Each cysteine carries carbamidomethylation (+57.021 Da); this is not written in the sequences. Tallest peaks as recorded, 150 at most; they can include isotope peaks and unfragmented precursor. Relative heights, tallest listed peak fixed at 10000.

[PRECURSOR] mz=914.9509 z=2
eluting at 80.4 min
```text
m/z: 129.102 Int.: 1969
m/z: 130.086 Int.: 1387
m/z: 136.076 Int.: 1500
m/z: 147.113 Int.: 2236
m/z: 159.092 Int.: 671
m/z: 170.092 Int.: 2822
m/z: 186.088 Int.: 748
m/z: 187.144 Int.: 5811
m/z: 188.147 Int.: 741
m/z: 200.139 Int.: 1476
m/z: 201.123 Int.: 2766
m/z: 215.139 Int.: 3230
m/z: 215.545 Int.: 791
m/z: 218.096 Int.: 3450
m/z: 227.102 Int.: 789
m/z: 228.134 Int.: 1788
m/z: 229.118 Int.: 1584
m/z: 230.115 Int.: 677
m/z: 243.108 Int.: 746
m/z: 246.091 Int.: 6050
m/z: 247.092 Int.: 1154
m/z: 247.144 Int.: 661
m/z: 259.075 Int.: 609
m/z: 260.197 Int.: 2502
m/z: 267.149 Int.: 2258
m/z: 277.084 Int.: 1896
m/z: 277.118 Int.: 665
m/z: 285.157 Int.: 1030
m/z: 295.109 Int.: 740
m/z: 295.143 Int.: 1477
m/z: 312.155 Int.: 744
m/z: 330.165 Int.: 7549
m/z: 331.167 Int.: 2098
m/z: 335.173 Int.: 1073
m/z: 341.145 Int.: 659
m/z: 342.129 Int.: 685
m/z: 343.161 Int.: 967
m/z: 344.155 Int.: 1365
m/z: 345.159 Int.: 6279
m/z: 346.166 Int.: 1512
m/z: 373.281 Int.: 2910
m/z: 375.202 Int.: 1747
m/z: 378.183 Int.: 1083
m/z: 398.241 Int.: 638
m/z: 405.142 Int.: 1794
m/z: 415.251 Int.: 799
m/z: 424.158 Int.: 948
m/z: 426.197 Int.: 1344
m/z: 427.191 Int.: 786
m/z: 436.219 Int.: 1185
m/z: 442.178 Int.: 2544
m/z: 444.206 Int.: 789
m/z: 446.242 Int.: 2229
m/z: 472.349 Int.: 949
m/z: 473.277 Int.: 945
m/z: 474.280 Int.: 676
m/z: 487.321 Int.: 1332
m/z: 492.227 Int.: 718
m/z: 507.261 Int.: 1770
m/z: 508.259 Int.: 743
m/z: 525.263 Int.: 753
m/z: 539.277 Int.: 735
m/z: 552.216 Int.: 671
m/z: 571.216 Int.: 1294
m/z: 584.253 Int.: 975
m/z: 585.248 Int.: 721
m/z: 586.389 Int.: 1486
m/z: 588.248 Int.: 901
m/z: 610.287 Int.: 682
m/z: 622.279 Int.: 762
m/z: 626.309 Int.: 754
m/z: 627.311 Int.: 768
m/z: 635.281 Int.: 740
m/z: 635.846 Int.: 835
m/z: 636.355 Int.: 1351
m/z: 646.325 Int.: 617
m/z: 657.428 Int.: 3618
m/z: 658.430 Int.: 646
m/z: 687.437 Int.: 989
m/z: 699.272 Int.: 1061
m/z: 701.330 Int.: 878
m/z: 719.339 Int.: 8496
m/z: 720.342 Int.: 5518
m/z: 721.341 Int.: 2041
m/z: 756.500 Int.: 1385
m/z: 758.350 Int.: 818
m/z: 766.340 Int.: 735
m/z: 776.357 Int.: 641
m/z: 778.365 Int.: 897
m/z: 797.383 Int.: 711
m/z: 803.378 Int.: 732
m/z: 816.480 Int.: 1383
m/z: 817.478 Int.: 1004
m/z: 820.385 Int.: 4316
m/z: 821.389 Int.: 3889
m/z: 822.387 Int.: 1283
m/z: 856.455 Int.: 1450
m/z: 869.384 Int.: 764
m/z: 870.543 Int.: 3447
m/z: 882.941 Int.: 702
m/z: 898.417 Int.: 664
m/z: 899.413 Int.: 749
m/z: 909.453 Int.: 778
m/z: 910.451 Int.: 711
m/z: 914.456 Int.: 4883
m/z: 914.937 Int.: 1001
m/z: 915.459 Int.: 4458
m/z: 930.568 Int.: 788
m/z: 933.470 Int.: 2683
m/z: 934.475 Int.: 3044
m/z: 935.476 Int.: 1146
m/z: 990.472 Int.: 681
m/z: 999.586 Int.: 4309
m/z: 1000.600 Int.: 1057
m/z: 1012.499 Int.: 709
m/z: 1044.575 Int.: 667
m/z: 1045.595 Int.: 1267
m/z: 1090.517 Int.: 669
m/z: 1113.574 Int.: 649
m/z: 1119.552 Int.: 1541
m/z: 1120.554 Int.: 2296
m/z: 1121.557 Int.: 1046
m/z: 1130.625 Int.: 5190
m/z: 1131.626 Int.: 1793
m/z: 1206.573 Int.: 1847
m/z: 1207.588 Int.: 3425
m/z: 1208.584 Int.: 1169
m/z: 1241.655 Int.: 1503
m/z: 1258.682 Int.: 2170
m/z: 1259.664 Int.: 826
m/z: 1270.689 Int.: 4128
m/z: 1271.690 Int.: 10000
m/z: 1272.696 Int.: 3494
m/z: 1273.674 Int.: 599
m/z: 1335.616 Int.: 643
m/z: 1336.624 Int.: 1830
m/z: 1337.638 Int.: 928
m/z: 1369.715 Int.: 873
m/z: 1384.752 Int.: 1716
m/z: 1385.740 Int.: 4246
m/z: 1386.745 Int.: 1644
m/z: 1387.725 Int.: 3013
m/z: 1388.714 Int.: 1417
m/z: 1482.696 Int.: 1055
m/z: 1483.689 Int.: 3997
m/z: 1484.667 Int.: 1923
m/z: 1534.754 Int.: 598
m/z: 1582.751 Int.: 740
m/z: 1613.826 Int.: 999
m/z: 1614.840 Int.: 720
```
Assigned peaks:
147.11 → y1 +K
260.20 → y2 +L
373.28 → y3 +I
472.35 → y4 +V
586.39 → y5 +N
657.43 → y6 +A
756.50 → y7 +V
870.54 → y8 +N
999.59 → y9 +E
1130.63 → y10 +M
1258.68 → y11 +Q
1387.73 → y12 +E
1534.75 → y13 +M[Oxidation]
295.14 → b2 +FF
442.18 → b3 +M[Oxidation]
571.22 → b4 +E
699.27 → b5 +Q
129.10 → y1-H2O
130.09 → y1-NH3
1241.66 → y11-NH3
1369.72 → y12-H2O
378.18 → b3-CH4SO
635.28 → b5-CH4SO
267.15 → a2
285.16 → internal NVA
343.16 → internal ENV
398.24 → internal ANVI
405.14 → internal M[Oxidation]EQ
658.43 → y6 M+1
1131.63 → y10 M+1
Best match: FFM[Oxidation]EQMENVANVILK, 99%
Theoretical neutral mass: 1827.8899 Da | Intensity explained: 22% | Backbone bonds with an ion: 13 of 14 | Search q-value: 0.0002 | Source protein: B-1,4-endoglucanase (PBR_0368, D8DY19) | Residues: 231-245 | Protein's organism: Segatella baroniae | Measured neutral mass: 1827.887 Da | Order taken from the database: none
Probable co-eluting peptide: NMVFESWLTPDATGMK [z=2] - b2 246.09, y3 335.17, b3 345.16, y4 436.22, b4 492.23, y5 507.26, y7 719.34, y8 820.39, y9 933.47, y10 1119.55, y11 1206.57, y12 1335.62, y13 1482.70

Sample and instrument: The sample was prepared from Segatella baroniae B14. Experimental condition: strain: B14; material: cells; medium: M2-B. Digestion was done with trypsin. Fragment spectra were generated by HCD and measured on Q Exactive HF.